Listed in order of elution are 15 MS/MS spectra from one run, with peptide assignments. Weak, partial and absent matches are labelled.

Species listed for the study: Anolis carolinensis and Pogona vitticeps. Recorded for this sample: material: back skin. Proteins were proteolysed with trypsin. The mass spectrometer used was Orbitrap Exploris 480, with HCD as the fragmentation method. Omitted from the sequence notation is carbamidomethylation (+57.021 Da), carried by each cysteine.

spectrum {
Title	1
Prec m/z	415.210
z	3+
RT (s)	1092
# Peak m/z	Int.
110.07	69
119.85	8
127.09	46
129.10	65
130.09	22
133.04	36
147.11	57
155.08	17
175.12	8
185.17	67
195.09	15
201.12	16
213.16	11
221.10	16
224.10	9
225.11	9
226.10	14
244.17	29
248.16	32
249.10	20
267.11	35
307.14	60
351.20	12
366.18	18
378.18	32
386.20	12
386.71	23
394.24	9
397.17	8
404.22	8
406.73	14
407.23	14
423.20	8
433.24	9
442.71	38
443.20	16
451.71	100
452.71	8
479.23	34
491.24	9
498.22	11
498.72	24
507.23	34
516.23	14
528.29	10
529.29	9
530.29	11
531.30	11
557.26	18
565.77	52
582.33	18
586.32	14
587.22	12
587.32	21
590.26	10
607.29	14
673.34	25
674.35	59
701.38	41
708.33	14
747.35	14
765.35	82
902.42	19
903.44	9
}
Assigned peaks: {"147.11": "y1", "307.14": "y2", "378.18": "y3", "479.23": "y4", "607.29": "y5", "708.33": "y6", "765.35": "y7", "902.42": "y8", "451.71": "y8++", "516.23": "y9++", "565.77": "y10++", "213.16": "b2", "129.10": "y1-H2O", "130.09": "y1-NH3", "590.26": "y5-NH3", "747.35": "y7-H2O", "442.71": "y8-H2O++", "443.20": "y8-NH3++", "507.23": "y9-H2O++", "557.26": "y10-NH3++", "185.17": "a2", "195.09": "HG internal", "249.10": "EH-H2O internal", "267.11": "EH internal", "366.18": "VEH internal", "423.20": "VEHG internal", "110.07": "imm. H", "133.04": "imm. C(cam)"}
Best match: IVEHGTQTACK (confident, 99%)
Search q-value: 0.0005

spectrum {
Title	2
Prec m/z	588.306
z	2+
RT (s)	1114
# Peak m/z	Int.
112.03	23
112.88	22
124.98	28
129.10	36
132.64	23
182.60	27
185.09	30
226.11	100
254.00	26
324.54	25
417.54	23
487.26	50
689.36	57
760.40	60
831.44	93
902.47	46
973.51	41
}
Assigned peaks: {"689.36": "y6", "760.40": "y7", "831.44": "y8", "902.47": "y9", "973.51": "y10", "487.26": "b6", "185.09": "b2-H2O"}
Best match: TTAAAAADKEAR (fairly confident, 90%)
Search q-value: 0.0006

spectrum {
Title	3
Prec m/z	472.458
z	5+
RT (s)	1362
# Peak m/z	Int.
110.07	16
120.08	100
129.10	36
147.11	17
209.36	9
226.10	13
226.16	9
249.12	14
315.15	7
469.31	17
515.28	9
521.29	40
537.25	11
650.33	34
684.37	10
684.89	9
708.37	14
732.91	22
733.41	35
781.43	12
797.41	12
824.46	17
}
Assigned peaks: {"147.11": "y1", "469.31": "y4", "824.46": "y7", "684.37": "y12++", "732.91": "y13++", "781.43": "y14++", "521.29": "y14+++", "797.41": "b7", "129.10": "y1-H2O", "249.12": "a2", "226.16": "KP internal", "110.07": "imm. H", "120.08": "imm. F", "733.41": "y13++ isotope"}
Best match: FEAHAQIPPSEAKKPEEPPKK (fairly confident, 90%)
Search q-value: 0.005

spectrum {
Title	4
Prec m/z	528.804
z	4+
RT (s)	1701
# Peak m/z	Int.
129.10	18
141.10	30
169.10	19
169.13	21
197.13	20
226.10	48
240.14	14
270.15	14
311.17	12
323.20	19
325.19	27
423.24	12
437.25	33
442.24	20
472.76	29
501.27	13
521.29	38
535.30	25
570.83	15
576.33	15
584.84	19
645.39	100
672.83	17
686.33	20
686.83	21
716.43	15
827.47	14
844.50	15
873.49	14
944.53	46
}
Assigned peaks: {"645.39": "y6", "323.20": "y6++", "716.43": "y7", "844.50": "y8", "584.84": "y11++", "169.10": "b2", "240.14": "b3", "311.17": "b4", "944.53": "b10", "472.76": "b10++", "521.29": "b11++", "570.83": "b12++", "129.10": "y1-H2O", "827.47": "y8-NH3", "576.33": "y11-NH3++", "141.10": "a2", "169.13": "PV-CO internal", "197.13": "PV internal", "325.19": "PVQ internal"}
Best match: APAAPKPDPVPVQQAPATTKK (fairly confident, 90%)
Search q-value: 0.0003

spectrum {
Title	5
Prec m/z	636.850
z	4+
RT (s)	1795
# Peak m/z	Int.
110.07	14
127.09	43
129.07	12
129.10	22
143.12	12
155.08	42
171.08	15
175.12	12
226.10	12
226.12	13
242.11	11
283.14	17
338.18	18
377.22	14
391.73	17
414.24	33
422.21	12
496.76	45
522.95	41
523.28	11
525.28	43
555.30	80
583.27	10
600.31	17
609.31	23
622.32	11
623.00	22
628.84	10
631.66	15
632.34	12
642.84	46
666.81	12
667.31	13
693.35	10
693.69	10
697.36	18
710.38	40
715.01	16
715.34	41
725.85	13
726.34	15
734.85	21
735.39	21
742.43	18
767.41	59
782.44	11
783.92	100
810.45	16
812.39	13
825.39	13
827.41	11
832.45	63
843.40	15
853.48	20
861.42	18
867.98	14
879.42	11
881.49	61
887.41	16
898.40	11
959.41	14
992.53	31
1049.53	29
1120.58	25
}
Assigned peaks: {"175.12": "y1", "377.22": "y3", "642.84": "y11++", "735.39": "y13++", "783.92": "y14++", "522.95": "y14+++", "832.45": "y15++", "555.30": "y15+++", "867.98": "y16++", "600.31": "b6", "697.36": "b7", "810.45": "b8", "881.49": "b9", "632.34": "precursor-H2O++++"}
Best match: SAVARDPIAPPGKPQNPRVTDTTR (fairly confident, 90%)
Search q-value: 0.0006
Probable co-eluting peptide: GPAGPQGPSGAPGPK (2+), giving b2 155.08, b4 283.14, y8 710.38, y9 767.41, y11 992.53, y13 1120.58

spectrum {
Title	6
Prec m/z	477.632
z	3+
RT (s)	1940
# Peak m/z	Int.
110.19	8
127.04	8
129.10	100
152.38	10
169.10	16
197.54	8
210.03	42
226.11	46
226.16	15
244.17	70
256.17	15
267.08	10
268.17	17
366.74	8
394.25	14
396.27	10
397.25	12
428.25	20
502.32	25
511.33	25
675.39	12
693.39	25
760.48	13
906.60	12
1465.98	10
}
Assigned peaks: {"244.17": "y2", "511.33": "y5", "256.17": "y5++", "502.32": "y10++", "428.25": "b4", "693.39": "b7", "129.10": "y1-H2O", "226.16": "y2-H2O", "397.25": "y4-NH3", "675.39": "b7-H2O", "268.17": "VPA internal", "394.25": "PPAK internal"}
Best match: KVEAPPAKVPAVPK (fairly confident, 90%)
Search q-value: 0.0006

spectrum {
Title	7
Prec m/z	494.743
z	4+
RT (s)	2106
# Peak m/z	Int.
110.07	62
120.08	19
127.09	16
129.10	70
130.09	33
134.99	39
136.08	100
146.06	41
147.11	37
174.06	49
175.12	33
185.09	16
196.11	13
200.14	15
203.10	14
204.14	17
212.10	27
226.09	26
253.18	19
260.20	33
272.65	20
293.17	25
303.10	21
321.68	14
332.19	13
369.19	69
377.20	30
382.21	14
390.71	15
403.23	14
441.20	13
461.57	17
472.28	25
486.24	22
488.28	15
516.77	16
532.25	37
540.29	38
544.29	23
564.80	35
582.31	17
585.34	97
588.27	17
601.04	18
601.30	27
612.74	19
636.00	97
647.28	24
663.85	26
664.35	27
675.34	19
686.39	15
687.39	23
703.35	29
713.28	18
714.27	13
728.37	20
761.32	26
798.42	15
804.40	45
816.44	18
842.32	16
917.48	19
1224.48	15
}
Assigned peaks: {"175.12": "y1", "403.23": "y3", "540.29": "y4", "703.35": "y5", "804.40": "y6", "917.48": "y7", "564.80": "y9++", "369.19": "b3", "532.25": "b4", "647.28": "b5", "761.32": "b7", "110.07": "imm. H", "136.08": "imm. Y"}
Best match: RPDYDGGSPNLTYHVER (fairly confident, 90%)
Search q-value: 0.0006

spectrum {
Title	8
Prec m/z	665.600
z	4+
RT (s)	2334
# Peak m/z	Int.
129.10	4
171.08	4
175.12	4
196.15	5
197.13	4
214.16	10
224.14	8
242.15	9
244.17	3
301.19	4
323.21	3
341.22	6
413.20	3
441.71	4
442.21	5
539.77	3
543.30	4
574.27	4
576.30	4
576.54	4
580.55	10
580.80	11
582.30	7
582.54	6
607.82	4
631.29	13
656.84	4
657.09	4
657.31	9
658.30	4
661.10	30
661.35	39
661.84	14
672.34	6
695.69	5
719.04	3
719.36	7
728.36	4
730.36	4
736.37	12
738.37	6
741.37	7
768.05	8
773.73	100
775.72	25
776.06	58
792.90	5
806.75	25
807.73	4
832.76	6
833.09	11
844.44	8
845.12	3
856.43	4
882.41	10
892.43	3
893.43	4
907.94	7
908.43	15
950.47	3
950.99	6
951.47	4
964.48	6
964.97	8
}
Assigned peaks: {"175.12": "y1", "543.30": "y9++", "607.82": "y10++", "672.34": "y11++", "736.37": "y12++", "792.90": "y13++", "964.97": "y16++", "695.69": "y17+++", "741.37": "y18+++", "773.73": "y19+++", "580.55": "y19++++", "806.75": "y20+++", "242.15": "b2", "341.22": "b3", "844.44": "b14++", "224.14": "b2-H2O", "323.21": "b3-H2O", "214.16": "a2", "661.10": "precursor-H2O++++", "661.35": "precursor-NH3++++", "197.13": "VP internal", "580.80": "y19++++ isotope"}
Best match: QLVPHRDQTLQEELARQQANER (confident, 99%)
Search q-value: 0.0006

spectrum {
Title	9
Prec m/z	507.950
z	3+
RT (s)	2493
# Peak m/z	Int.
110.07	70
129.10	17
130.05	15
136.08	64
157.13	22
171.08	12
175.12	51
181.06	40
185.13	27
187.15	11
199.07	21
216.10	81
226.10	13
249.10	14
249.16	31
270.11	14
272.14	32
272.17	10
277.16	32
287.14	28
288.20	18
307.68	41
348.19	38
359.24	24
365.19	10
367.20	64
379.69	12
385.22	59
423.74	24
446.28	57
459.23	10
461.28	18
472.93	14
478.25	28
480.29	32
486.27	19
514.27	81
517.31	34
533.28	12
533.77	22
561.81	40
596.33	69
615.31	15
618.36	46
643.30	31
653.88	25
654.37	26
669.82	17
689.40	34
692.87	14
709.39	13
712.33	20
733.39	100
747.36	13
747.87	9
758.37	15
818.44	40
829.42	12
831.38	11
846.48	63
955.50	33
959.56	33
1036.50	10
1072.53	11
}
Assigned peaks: {"175.12": "y1", "288.20": "y2", "596.33": "y5", "733.39": "y6", "367.20": "y6++", "846.48": "y7", "423.74": "y7++", "959.56": "y8", "480.29": "y8++", "561.81": "y9++", "618.36": "y10++", "653.88": "y11++", "216.10": "b2", "287.14": "b3", "709.39": "y12-NH3++", "199.07": "b2-NH3", "270.11": "b3-NH3", "157.13": "AL-CO internal", "185.13": "AL internal", "249.16": "LY-CO internal", "277.16": "LY internal", "348.19": "ALY internal", "461.28": "ALYI internal", "110.07": "imm. H", "136.08": "imm. Y", "654.37": "y11++ isotope"}
Best match: SQALYIIHGNHLR (confident, 99%)
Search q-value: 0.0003

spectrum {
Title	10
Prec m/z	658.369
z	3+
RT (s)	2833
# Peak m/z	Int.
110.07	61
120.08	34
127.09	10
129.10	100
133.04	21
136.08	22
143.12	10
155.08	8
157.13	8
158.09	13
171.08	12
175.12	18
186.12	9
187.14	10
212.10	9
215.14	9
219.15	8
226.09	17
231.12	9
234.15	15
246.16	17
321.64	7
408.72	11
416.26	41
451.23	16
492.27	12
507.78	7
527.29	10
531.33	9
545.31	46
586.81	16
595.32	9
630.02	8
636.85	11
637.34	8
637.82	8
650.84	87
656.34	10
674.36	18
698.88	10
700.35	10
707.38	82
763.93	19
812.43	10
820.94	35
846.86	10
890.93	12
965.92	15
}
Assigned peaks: {"234.15": "y2", "707.38": "b5", "451.23": "b7++", "507.78": "b8++", "586.81": "b10++", "650.84": "b11++", "763.93": "b13++", "820.94": "b14++", "127.09": "b2-NH3++", "698.88": "b12-NH3++", "812.43": "b14-NH3++", "110.07": "imm. H"}
Best match: LRNWHHGLSAQILNVKS (confident, 99%)
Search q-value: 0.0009

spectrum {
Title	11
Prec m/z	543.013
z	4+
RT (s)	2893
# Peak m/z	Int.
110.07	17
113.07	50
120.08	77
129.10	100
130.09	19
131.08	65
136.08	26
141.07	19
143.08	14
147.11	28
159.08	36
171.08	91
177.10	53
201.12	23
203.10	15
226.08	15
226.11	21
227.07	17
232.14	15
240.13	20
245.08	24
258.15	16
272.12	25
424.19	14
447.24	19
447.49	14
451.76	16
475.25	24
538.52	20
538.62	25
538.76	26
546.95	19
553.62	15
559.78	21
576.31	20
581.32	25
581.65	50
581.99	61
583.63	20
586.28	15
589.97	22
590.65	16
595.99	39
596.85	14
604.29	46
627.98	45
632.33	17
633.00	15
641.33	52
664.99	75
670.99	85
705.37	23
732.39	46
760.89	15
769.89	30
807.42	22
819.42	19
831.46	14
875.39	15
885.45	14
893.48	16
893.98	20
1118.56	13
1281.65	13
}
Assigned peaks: {"147.11": "y1", "475.25": "y4", "604.29": "y5", "732.39": "y6", "831.46": "y7", "451.76": "y8++", "1118.56": "y10", "559.78": "y10++", "1281.65": "y11", "641.33": "y11++", "705.37": "y12++", "769.89": "y13++", "819.42": "y14++", "627.98": "y16+++", "670.99": "y17+++", "159.08": "b2", "129.10": "y1-H2O", "130.09": "y1-NH3", "258.15": "y2-H2O", "586.28": "y5-H2O", "885.45": "y8-NH3", "760.89": "y13-H2O++", "141.07": "b2-H2O", "131.08": "a2", "538.52": "precursor-H2O++++", "538.76": "precursor-NH3++++", "136.08": "imm. Y"}
Best match: GTEDEVEKYSEAVKEAQEK (confident, 99%)
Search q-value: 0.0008

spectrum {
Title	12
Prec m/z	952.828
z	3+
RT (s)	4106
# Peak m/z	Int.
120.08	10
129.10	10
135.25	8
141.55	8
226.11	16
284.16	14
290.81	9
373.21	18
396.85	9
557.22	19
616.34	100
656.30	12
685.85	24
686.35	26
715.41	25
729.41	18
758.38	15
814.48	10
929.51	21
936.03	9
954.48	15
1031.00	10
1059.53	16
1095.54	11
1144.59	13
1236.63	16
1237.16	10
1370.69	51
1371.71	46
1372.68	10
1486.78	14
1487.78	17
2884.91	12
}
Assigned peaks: {"616.34": "y6", "715.41": "y7", "814.48": "y8", "929.51": "y9", "1144.59": "y11", "1370.69": "y13", "685.85": "y13++", "373.21": "b4", "729.41": "b7", "1486.78": "b14", "284.16": "b3-H2O", "557.22": "PESQD internal", "120.08": "imm. F", "686.35": "y13++ isotope", "1487.78": "b14 isotope"}
Best match: STLAVKEPPSFVTEPESQDVVPGSTVR (fairly confident, 90%)
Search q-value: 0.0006

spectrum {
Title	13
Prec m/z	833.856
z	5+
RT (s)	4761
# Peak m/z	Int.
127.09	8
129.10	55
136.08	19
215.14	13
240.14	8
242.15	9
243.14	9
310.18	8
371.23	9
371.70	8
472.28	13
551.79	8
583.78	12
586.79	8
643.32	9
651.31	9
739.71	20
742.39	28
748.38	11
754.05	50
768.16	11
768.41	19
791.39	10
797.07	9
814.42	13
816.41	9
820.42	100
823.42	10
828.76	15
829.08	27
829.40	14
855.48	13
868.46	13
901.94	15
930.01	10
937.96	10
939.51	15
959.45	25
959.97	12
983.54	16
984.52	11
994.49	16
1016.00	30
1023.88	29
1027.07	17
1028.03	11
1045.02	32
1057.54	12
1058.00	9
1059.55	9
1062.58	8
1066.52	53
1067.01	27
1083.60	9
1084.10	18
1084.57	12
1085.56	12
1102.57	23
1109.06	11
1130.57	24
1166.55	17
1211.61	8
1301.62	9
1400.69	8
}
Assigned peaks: {"984.52": "y10", "1085.56": "y11", "930.01": "y18++", "1023.88": "y28+++", "643.32": "b5", "742.39": "b6", "371.70": "b6++", "855.48": "b7", "983.54": "b8", "129.10": "y1-H2O", "136.08": "imm. Y"}
Best match: HYQTLVIQLPGYQQQQRPQPPPQIIQTEVTHVGSAGK (tentative, 60%)

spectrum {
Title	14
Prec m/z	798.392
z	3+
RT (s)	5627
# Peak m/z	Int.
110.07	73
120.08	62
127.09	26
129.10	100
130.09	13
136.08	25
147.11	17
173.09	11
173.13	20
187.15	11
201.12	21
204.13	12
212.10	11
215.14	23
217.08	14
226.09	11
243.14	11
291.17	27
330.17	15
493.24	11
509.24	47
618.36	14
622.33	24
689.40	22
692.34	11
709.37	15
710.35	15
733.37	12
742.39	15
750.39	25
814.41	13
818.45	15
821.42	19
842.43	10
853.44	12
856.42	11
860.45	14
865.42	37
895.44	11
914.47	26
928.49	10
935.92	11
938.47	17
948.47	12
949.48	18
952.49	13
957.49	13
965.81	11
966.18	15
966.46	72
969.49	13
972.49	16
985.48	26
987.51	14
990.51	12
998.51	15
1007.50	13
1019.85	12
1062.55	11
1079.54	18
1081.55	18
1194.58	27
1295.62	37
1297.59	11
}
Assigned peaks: {"147.11": "y1", "204.13": "y2", "291.17": "y3", "509.24": "y5", "622.33": "y6", "750.39": "y7", "865.42": "y8", "966.46": "y9", "1079.54": "y10", "1194.58": "y11", "1295.62": "y12", "856.42": "b7", "985.48": "b8", "493.24": "b8++", "129.10": "y1-H2O", "130.09": "y1-NH3", "733.37": "y7-NH3", "948.47": "y9-H2O", "226.09": "b2-H2O", "709.37": "b6-H2O", "710.35": "b6-NH3", "1081.55": "b9-NH3", "1297.59": "b11-NH3", "330.17": "ITD internal"}
Best match: ENKNLQEEITDLTDQISMSGK (confident, 99%)
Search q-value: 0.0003

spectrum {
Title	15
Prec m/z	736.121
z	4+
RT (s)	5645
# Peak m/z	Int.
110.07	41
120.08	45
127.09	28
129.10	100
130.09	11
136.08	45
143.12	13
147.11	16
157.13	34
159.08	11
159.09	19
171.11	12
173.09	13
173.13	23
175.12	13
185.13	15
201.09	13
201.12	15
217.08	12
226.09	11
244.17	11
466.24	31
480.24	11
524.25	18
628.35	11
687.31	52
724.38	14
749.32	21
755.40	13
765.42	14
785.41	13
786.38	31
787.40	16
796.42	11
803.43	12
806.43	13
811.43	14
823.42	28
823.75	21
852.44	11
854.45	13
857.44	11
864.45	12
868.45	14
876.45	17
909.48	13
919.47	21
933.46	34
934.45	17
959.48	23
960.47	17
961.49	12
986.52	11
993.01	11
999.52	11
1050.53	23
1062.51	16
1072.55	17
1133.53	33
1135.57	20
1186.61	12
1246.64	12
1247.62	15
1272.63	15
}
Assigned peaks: {"175.12": "y1", "628.35": "y5", "765.42": "y6", "811.43": "y14++", "919.47": "y16++", "993.01": "y17++", "1050.53": "y18++", "1135.57": "y20++", "823.42": "y22+++", "852.44": "y23+++", "159.08": "b2", "244.17": "a3", "110.07": "imm. H", "120.08": "imm. F", "159.09": "imm. W"}
Best match: TGIDSPTGLDFSEITAHSFTVHWVAPR (fairly confident, 90%)
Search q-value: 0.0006